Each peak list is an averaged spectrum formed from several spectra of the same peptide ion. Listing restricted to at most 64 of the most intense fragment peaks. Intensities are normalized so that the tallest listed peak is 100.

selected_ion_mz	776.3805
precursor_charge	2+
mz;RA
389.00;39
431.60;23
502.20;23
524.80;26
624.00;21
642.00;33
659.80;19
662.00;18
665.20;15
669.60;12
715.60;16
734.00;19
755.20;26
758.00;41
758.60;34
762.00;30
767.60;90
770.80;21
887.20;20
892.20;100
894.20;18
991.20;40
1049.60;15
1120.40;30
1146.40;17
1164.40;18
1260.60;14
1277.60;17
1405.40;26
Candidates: {"DDGGSEVINYILEK": 0.99}
Explained intensity: 58% | Order taken from the database: D1-S5, I8-N9, L12-E13
Labelled peaks: y3 = 389.00, y4 = 502.20, b7-H2O = 642.00, b7 = 659.80, y5 = 665.20, b8-H2O = 755.20, precursor-H2O²⁺ = 767.60, b9 = 887.20, y7 = 892.20, y8 = 991.20, y9 = 1120.40, b11-NH3 = 1146.40, b13 = 1405.40

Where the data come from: Sample organism: Danio rerio. Note that fragmentation was by CID. Fragment masses are of low resolution, good to about 0.5 m/z.